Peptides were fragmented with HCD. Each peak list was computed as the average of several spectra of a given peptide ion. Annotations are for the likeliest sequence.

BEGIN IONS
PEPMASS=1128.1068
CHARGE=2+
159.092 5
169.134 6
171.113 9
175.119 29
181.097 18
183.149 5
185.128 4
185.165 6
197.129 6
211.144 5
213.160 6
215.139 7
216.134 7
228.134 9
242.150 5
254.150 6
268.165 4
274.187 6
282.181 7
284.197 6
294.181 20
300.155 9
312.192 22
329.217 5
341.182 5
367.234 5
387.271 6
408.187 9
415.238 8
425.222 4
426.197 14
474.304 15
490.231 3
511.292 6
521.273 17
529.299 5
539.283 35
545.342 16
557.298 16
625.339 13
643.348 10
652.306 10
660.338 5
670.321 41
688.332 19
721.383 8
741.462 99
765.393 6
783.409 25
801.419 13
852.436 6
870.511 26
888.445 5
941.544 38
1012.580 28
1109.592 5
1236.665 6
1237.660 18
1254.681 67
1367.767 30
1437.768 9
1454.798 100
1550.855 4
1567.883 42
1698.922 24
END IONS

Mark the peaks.
175.119 is y1 +R, 274.187 is y2 +V, 387.271 is y3 +L, 474.304 is y4 +S, 545.342 is y5 +A, 741.462 is y7 +PV, 870.511 is y8 +E, 941.544 is y9 +A, 1012.580 is y10 +A, 1254.681 is y12 +QN, 1367.767 is y13 +I, 1454.798 is y14 +S, 1567.883 is y15 +I, 1698.922 is y16 +M, 557.298 is b6, 688.332 is b7 +M, 801.419 is b8 +I, 888.445 is b9 +S, 1109.592 is y11-NH3, 1236.665 is y12-H2O, 1237.660 is y12-NH3, 1437.768 is y14-NH3, 1550.855 is y15-NH3, 426.197 is b5-H2O, 539.283 is b6-H2O, 670.321 is b7-H2O, 783.409 is b8-H2O, 529.299 is a6, 660.338 is a7, 169.134 is int(PV-CO), 171.113 is int(VA), 185.165 is int(LV-CO), 197.129 is int(PV), 213.160 is int(LV), 215.139 is int(TL), 242.150 is int(IQ), 268.165 is int(PVA), 294.181 is int(PTL-H2O), 300.155 is int(TPT), 312.192 is int(PTL), 643.348 is int(PTLMIS)

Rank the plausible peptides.
SGTPTLMISIQNAAEPVASLVR, 0.99

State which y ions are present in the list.
y1, y2, y3, y4, y5, y7, y8, y9, y10, y12, y13, y14, y15 and y16.

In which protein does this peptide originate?
Periplasmic alpha-amylase (malS, P25718), residues 98 to 119.

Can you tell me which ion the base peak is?
Assignment for m/z 1454.798: y14, i.e. the last 14 residues (SIQNAAEPVASLVR), charge 1+.